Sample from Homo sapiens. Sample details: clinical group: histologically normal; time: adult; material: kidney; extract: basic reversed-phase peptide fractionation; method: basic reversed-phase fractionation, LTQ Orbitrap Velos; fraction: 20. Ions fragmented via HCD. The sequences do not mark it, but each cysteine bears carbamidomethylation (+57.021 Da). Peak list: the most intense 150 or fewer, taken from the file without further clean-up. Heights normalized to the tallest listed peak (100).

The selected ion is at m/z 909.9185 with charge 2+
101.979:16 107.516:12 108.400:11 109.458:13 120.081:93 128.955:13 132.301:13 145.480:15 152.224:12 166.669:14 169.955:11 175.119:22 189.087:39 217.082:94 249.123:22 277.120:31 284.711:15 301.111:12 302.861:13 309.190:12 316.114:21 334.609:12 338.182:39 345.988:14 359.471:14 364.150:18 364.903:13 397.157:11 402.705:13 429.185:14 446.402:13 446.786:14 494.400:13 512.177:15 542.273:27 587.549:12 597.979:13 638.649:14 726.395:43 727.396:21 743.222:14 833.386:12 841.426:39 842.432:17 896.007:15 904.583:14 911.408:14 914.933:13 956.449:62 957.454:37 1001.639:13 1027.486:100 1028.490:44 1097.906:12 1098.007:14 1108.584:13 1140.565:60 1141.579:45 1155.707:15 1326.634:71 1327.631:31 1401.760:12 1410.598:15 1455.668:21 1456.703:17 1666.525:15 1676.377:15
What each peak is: 175.119 y1, 338.182 y2, 542.273 y4, 726.395 y6, 841.426 y7, 956.449 y8, 1027.486 y9, 1140.565 y10, 1326.634 y12, 1455.668 y13, 217.082 b2, 364.150 b3, 189.087 a2, 249.123 int(EF-CO), 277.120 int(EF), 316.114 int(EGE), 120.081 immonium F, 727.396 y6 isotope, 842.432 y7 isotope, 957.454 y8 isotope, 1028.490 y9 isotope, 1327.631 y12 isotope
Likeliest peptide: SEFEGELADDLAGFYR - 0.99
Mods: none | Molecular formula: C81H115N19O29 | Calculated mass: 1817.8108 Da | Precursor error: +6.4 ppm | Bond coverage: 11 of 15 | Measured neutral mass: 1817.822 Da